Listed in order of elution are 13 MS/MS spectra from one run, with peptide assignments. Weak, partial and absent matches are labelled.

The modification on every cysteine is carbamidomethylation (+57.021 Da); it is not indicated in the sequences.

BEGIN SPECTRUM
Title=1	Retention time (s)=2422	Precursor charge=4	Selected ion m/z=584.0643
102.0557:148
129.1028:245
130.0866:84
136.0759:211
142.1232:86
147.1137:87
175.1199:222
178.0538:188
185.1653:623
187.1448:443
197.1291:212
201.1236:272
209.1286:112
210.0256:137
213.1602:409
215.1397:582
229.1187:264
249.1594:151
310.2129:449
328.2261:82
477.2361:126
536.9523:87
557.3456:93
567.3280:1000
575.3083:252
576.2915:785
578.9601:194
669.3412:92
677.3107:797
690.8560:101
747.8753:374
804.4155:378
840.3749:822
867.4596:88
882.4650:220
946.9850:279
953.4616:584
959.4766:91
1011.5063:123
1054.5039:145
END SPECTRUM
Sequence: LVVEEGVINVERPSD(+14.02)NKEHR
ID confidence: very low
Other possibilities: LVVEEGVINVE(+14.02)RPSDNKEHR (very low); LVVEEGVINVERPSDNKE(+14.02)HR (very low); LVVEEGVINVER(+14.02)PSDNKEHR (very low)
Annotated peaks, assuming the first: 102.06 -> immonium E, 175.12 -> y1, 185.17 -> a2, 213.16 -> b2, 690.86 -> y11^2+, 747.88 -> y12^2+, 804.42 -> y13^2+, 882.47 -> y15^2+, 946.99 -> y16^2+, 1011.51 -> y17^2+

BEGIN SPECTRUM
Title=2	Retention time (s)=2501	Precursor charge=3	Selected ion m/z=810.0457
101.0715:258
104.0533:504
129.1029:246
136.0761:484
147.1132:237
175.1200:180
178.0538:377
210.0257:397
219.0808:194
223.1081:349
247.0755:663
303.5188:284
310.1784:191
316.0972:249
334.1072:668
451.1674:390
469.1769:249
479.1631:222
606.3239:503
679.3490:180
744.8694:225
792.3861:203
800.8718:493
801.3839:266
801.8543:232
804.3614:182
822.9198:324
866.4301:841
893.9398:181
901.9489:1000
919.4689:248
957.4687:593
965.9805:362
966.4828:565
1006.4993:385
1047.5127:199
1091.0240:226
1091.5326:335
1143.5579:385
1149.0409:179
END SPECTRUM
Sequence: MDSYQGSGVMTLHTGQQPQAYK via the M+1 peak
ID confidence: high
Other possibilities: none
Molecular formula: C103H159N29O35S2
Annotated peaks: 101.07 -> immonium Q, 104.05 -> immonium M, 129.10 -> y1-H2O, 136.08 -> immonium Y, 147.11 -> y1, 219.08 -> a2, 247.08 -> b2, 310.18 -> y2, 316.10 -> b3-H2O, 334.11 -> b3, 479.16 -> b4-H2O, 606.32 -> y5, 901.95 -> y17^2+, 919.47 -> y8, 957.47 -> y18-NH3^2+, 965.98 -> y18^2+, 966.48 -> y18^2+ 13C, 1047.51 -> y19^2+, 1091.02 -> y20^2+, 1091.53 -> y20^2+ 13C

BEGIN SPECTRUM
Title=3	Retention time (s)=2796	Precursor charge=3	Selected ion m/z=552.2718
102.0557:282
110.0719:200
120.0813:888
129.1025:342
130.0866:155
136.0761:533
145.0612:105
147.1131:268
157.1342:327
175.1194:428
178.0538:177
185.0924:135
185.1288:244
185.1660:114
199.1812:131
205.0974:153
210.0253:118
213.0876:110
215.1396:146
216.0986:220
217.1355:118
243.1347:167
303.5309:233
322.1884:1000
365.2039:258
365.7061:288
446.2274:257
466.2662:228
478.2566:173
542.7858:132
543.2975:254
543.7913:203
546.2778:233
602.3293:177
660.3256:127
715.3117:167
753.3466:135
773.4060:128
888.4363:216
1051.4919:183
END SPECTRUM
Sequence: LANTGFYN(+0.98)NLSFHR
ID confidence: high
Other possibilities: none
Molecular formula: C75H107N21O22
Annotated peaks: 110.07 -> immonium H, 120.08 -> immonium F, 136.08 -> immonium Y, 157.13 -> a2, 175.12 -> y1, 185.13 -> b2, 546.28 -> y4, 773.41 -> y6, 888.44 -> y7, 1051.49 -> y8

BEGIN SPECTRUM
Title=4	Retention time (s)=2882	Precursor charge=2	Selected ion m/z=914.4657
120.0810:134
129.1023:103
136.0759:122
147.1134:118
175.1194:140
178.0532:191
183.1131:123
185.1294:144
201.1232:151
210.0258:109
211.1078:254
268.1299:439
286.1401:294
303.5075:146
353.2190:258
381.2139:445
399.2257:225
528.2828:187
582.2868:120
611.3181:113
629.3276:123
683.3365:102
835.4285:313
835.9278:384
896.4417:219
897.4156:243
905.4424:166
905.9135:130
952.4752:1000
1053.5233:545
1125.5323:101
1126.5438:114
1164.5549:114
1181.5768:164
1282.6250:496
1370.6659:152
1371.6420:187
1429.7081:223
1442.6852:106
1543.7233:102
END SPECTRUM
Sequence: (+42.01)-SVGLFTQTPTATNSYAK
ID confidence: moderate
Other possibilities: none
Annotated peaks: 120.08 -> immonium F, 129.10 -> y1-H2O, 136.08 -> immonium Y, 147.11 -> y1, 201.12 -> a2, 211.11 -> b2-H2O, 268.13 -> b3-H2O, 286.14 -> b3, 381.21 -> y3, 399.23 -> b4, 528.28 -> b5-H2O, 582.29 -> y5, 629.33 -> b6-H2O, 683.34 -> y6, 905.44 -> precursor-H2O^2+, 952.48 -> y9, 1053.52 -> y10, 1164.55 -> y11-NH3, 1181.58 -> y11, 1282.63 -> y12, 1429.71 -> y13

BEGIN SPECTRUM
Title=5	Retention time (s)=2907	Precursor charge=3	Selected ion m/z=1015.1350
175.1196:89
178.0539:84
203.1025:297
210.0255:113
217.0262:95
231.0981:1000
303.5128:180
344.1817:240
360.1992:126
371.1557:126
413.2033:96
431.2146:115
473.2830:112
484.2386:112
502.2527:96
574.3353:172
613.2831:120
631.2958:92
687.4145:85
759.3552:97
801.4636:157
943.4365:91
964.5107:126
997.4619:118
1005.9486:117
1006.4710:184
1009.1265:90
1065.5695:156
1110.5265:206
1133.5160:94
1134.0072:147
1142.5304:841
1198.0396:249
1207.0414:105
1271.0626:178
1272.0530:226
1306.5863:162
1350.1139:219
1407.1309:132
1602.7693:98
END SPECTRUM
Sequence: TELSAEQPNM(+15.99)EGHSDSTFTYNLTLANR via the M+1 peak
ID confidence: high
Other possibilities: none
Molecular formula: C127H196N36O49S
Annotated peaks: 175.12 -> y1, 203.10 -> a2, 231.10 -> b2, 344.18 -> b3, 360.20 -> y3, 413.20 -> b4-H2O, 431.21 -> b4, 473.28 -> y4, 484.24 -> b5-H2O, 502.25 -> b5, 574.34 -> y5, 613.28 -> b6-H2O, 631.30 -> b6, 687.41 -> y6, 759.36 -> b7, 801.46 -> y7, 964.51 -> y8, 1009.13 -> precursor-NH3^3+, 1065.57 -> y9, 1110.53 -> y20-CH4SO^2+, 1133.52 -> y20-H2O^2+, 1134.01 -> y20-NH3^2+, 1142.53 -> y20^2+, 1198.04 -> y21-NH3^2+, 1271.06 -> y22^2+, 1306.59 -> y23^2+, 1350.11 -> y24^2+, 1602.77 -> y14

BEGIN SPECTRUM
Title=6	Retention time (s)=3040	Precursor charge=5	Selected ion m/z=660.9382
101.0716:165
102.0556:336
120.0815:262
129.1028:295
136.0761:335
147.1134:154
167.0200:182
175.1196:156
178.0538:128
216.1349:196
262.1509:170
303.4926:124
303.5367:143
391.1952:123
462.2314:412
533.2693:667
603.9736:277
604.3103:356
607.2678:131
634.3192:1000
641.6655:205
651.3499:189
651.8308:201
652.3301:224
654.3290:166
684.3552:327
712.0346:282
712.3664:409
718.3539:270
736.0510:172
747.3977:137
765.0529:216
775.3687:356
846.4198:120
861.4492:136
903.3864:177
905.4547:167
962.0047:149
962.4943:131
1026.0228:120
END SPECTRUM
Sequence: SKM(+15.99)GAVQNRLEHTINNLQTASENLTAAESR via the M+1 peak
ID confidence: high
Other possibilities: none
Molecular formula: C134H227N45O50S
Annotated peaks: 101.07 -> immonium Q, 102.06 -> immonium E, 175.12 -> y1, 216.13 -> b2, 262.15 -> y2, 391.20 -> y3, 462.23 -> y4, 533.27 -> y5, 603.97 -> b16^3+, 604.31 -> b16^3+ 13C, 634.32 -> y6, 641.67 -> b17^3+, 684.36 -> b12^2+, 718.35 -> b7, 747.40 -> y7, 861.45 -> y8, 905.45 -> b16^2+, 962.00 -> b17^2+, 1026.02 -> b18^2+

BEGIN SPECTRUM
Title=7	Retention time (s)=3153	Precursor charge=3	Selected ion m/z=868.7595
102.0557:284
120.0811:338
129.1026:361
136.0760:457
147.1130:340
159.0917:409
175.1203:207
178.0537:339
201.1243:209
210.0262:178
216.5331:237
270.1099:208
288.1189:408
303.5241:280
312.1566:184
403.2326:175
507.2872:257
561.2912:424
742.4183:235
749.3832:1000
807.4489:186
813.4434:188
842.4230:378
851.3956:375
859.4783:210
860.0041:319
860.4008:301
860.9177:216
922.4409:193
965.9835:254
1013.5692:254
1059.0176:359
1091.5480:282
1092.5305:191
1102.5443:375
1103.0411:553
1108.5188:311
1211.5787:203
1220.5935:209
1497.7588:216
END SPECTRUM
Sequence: ATDLSGEAW(+31.99)ATDVVNSAAAPARVDGK
ID confidence: very low
Other possibilities: none
Annotated peaks: 102.06 -> immonium E, 129.10 -> y1-H2O, 147.11 -> y1, 159.09 -> immonium W, 270.11 -> b3-H2O, 288.12 -> b3, 742.42 -> y7, 965.98 -> y19^2+, 1059.02 -> y21^2+, 1102.54 -> y22^2+, 1103.04 -> y22^2+ 13C

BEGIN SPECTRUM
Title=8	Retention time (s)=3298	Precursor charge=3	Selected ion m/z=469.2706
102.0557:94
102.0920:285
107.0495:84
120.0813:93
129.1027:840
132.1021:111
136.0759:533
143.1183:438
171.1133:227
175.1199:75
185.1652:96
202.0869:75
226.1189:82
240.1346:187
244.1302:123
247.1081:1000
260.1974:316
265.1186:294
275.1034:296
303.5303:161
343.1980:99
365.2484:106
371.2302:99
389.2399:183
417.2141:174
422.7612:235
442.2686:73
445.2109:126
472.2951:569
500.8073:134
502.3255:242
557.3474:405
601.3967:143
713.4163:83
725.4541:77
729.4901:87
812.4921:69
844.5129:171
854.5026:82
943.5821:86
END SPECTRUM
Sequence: EYGLVDKVIEK(+14.02)V
ID confidence: moderate
Other possibilities: none
Annotated peaks: 102.06 -> a1, 136.08 -> immonium Y, 143.12 -> internal GL-CO, 171.11 -> internal GL, 244.13 -> internal DK, 260.20 -> y2, 265.12 -> a2, 275.10 -> b2-H2O, 343.20 -> internal VDK, 365.25 -> y6^2+, 371.23 -> y3-H2O, 389.24 -> y3, 422.76 -> y7^2+, 442.27 -> internal VDKV, 445.21 -> b4-H2O, 472.30 -> y8^2+, 502.33 -> y4, 557.35 -> y10^2+, 601.40 -> y5, 729.49 -> y6, 844.51 -> y7, 943.58 -> y8

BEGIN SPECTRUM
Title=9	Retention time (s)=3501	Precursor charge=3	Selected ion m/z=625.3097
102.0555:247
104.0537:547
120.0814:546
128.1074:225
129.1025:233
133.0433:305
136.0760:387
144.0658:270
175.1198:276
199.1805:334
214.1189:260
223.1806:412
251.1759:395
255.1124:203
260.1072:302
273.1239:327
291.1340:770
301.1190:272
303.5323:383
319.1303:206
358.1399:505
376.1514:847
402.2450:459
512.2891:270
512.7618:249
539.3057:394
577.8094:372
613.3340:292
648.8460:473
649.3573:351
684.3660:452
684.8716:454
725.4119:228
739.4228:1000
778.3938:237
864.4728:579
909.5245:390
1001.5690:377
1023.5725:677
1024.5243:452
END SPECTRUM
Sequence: (+42.01)-EFGMAAAMNGISLHGGLR
ID confidence: moderate
Other possibilities: none
Annotated peaks: 102.06 -> immonium E, 104.05 -> immonium M, 120.08 -> immonium F, 144.07 -> a1, 175.12 -> y1, 214.12 -> internal AAA, 260.11 -> internal GMA, 291.13 -> a2, 301.12 -> b2-H2O, 319.13 -> b2, 358.14 -> b3-H2O, 376.15 -> b3, 402.25 -> y4, 512.29 -> y10^2+, 539.31 -> y5, 577.81 -> y11^2+, 613.33 -> y12^2+, 648.85 -> y13^2+, 684.37 -> y14^2+, 684.87 -> y14^2+ 13C, 739.42 -> y7, 778.39 -> y16^2+, 909.52 -> y9, 1023.57 -> y10

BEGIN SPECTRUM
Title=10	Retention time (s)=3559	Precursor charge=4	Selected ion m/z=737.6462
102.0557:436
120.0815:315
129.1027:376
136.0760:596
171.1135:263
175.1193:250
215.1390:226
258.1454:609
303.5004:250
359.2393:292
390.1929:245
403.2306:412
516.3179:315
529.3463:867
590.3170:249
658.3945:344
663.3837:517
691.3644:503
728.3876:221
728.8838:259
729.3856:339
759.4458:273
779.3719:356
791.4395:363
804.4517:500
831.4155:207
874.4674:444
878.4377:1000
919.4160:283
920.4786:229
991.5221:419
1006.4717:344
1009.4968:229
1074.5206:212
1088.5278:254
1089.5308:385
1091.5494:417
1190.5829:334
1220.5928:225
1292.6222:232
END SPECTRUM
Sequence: SGLVTFNLGDVHPHDVATVLDTEGIAIR via the M+1 peak
ID confidence: high
Other possibilities: none
Molecular formula: C130H208N36O42
Annotated peaks: 102.06 -> immonium E, 120.08 -> immonium F, 175.12 -> y1, 258.15 -> b3, 359.24 -> y3, 529.35 -> y5, 658.39 -> y6, 728.39 -> y14-NH3^2+, 728.88 -> b14-H2O^2+, 729.39 -> b14-H2O^2+ 13C, 759.45 -> y7, 874.47 -> y8

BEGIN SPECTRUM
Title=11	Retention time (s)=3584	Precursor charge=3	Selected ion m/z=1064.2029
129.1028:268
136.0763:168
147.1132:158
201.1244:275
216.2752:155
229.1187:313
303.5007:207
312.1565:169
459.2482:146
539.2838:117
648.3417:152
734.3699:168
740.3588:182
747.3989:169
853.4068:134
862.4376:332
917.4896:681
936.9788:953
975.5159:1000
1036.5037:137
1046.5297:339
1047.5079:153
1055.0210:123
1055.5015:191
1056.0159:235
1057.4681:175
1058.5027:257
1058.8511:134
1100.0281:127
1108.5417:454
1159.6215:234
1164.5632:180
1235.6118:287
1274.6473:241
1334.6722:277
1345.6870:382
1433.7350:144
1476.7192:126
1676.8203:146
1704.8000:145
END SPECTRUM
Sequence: DIVDKYQIPIDSIN(-17.03)TM(+15.99)ADLEPWMEKVK
ID confidence: very low
Other possibilities: DIVDKYQIP(+15.99)IDSIN(-17.03)TMADLEPWMEKVK (very low)
Annotated peaks, assuming the first: 129.10 -> y1-H2O, 136.08 -> immonium Y, 147.11 -> y1, 201.12 -> a2, 229.12 -> b2, 312.16 -> internal IN(-17.03)T, 459.25 -> y7^2+, 734.37 -> b6, 862.44 -> b7, 917.49 -> y7, 975.52 -> b8, 1046.53 -> y8, 1058.50 -> precursor-NH3^3+, 1100.03 -> y19-NH3^2+, 1108.54 -> y19^2+, 1159.62 -> y9, 1274.65 -> y10, 1345.69 -> y11

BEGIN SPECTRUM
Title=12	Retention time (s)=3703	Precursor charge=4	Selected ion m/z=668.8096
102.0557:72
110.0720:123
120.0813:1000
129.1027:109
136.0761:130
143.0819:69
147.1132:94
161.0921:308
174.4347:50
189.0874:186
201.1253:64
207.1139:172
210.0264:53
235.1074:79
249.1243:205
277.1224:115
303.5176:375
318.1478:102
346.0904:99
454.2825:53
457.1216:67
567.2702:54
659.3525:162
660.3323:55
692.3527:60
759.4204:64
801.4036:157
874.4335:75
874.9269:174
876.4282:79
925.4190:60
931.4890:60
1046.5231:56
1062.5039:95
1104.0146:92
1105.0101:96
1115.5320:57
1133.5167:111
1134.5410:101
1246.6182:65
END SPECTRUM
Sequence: TSFEDDDLFFAHIAGMDSFAHGLK via the M+1 peak
ID confidence: very high
Other possibilities: none
Molecular formula: C121H171N29O38S
Annotated peaks: 102.06 -> immonium E, 110.07 -> immonium H, 120.08 -> immonium F, 129.10 -> y1-H2O, 147.11 -> y1, 161.09 -> a2, 189.09 -> b2, 207.11 -> internal SF-CO, 235.11 -> internal SF, 318.15 -> b3-H2O, 346.09 -> internal DDD, 454.28 -> y4, 567.27 -> y11^2+, 692.35 -> y13^2+, 759.42 -> y7, 801.40 -> y15^2+, 874.43 -> y8, 874.93 -> y16^2+, 931.49 -> y17^2+, 1062.50 -> y10, 1104.01 -> y20^2+, 1115.53 -> y11-H2O, 1246.62 -> y12

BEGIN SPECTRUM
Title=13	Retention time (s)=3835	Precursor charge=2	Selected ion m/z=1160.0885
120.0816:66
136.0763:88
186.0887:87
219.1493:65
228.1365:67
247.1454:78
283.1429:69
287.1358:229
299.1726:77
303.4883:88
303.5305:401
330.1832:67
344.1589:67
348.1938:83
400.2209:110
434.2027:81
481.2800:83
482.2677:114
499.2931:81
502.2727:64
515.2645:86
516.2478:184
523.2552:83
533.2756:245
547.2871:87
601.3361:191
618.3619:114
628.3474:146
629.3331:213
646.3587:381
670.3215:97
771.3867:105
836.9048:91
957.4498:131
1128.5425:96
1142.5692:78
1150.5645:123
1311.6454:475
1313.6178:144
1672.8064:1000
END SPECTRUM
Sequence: VFTANIPTYPSGLWTFTMGSK via the M+1 peak
ID confidence: high
Other possibilities: none
Molecular formula: C109H160N24O30S
Annotated peaks: 120.08 -> immonium F, 136.08 -> immonium Y, 186.09 -> internal AN, 219.15 -> a2, 228.14 -> internal NI, 247.15 -> b2, 287.14 -> internal TAN, 299.17 -> internal ANI, 330.18 -> b3-H2O, 348.19 -> b3, 400.22 -> internal TANI, 434.20 -> internal FTAN, 515.26 -> b5-H2O, 516.25 -> b5-NH3, 523.26 -> y5, 533.28 -> b5, 618.36 -> a6, 628.35 -> b6-H2O, 629.33 -> b6-NH3, 646.36 -> b6, 670.32 -> y6, 836.90 -> y15^2+, 957.45 -> y8, 1150.56 -> precursor-H2O^2+, 1311.65 -> y12, 1672.81 -> y15

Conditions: Organism(s): Cohnella sp. The sample: strain: 56 VKM B-36720; genome: JAZDQE000000000; material: culture supernatant (secretome); extract: in-gel tryptic digest. The digesting enzyme was trypsin. Spectra from Q Exactive HF, fragmentation method HCD.